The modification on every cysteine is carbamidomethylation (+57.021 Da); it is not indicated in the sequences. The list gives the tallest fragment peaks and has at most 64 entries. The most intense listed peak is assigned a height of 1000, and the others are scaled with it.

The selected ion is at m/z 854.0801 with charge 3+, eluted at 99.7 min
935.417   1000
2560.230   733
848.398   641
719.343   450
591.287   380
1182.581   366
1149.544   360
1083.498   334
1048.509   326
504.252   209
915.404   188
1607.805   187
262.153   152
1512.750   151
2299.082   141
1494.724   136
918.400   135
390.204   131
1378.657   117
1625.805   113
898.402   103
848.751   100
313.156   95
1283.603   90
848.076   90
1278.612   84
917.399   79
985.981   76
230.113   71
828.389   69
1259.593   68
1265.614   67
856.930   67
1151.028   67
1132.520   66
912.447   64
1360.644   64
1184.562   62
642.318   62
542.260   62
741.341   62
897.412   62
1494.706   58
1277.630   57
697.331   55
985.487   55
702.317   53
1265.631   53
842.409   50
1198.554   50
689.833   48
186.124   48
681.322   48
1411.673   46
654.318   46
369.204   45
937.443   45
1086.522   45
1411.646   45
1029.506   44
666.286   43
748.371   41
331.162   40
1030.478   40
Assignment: NVTTTHSSSPAVTQTLSEQSNQSR
Match confidence: 0.99
Elemental formula: C102H170N34O43 | Error: +0.9 ppm | Share of listed intensity explained: 90% | Backbone bonds with an ion: 16 of 23 | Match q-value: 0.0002 | Measured neutral mass: 2559.218 Da
Peak labels: a2 (186.124) | internal-TQ (230.113) | y2 (262.153) | internal-TQT (331.162) | y3 (390.204) | y4 (504.252) | b11++ (542.260) | y5 (591.287) | b13++ (642.318) | b6 (654.318) | y12-NH3++ (681.322) | y12++ (689.833) | b14-H2O++ (697.331) | y6-NH3 (702.317) | y6 (719.343) | b7 (741.341) | b8 (828.389) | precursor-H2O+++ (848.076) | y7 (848.398) | b17++ (856.930) | b9-H2O (897.412) | b9-NH3 (898.402) | b18-H2O++ (912.447) | b9 (915.404) | y8-H2O (917.399) | y8-NH3 (918.400) | y8 (935.417) | b19++ (985.487) | b19++ iso1 (985.981) | y9-H2O (1030.478) | y9 (1048.509) | b11 (1083.498) | y10-NH3 (1132.520) | y10 (1149.544) | b12 (1182.581) | b23-H2O++ (1184.562) | y11-H2O (1259.593) | b13-H2O (1265.614) | y11 (1277.630) | b13 (1283.603) | y12-H2O (1360.644) | y12 (1378.657) | b14 (1411.673) | b15-H2O (1494.724) | b15 (1512.750) | b16-H2O (1607.805) | b16 (1625.805) | b22 (2299.082) | precursor (2560.230)

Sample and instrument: Phosphopeptide analysis by LC-MS/MS on a TripleTOF 5600; identification with Mascot and label-free quantification with Skyline. Conditions of this sample: organism: Physcomitrella patens. Proteolysis was carried out with trypsin. Data were collected on TripleTOF 5600.